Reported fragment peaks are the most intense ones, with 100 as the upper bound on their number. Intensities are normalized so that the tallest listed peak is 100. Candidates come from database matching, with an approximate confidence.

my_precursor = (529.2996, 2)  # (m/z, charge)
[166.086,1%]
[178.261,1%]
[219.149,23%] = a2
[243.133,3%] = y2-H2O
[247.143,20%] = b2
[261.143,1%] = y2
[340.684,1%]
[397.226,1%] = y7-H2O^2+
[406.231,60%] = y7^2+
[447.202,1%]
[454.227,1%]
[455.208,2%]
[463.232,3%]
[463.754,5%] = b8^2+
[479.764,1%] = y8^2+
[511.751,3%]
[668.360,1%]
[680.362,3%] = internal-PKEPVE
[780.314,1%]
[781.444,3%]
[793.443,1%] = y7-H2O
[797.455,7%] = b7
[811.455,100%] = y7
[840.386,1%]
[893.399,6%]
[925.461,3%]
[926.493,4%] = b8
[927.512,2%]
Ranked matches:
1) VFPKEPVEL [99%]
Formula: C51H80N10O14
Calculated mass: 1056.5855 Da
Mass error: -0.9 ppm
Explained intensity: 88%
Cleavages seen: 4 of 8
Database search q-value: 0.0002
Protein match: HLA class II histocompatibility antigen, DP alpha 1 chain (HLA-DPA1, P20036)
Protein positions: 122-130

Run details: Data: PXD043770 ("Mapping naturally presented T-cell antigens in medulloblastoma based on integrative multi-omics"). Origin (species): Homo sapiens. Sample details: material: brain tumor tissue; clinical group: medulloblastoma; extract: HLA class I immunoprecipitation (W6/32). The peptides went into the measurement without being digested by a protease. Peptides were fragmented with CID and the spectra were recorded on Orbitrap Fusion Lumos.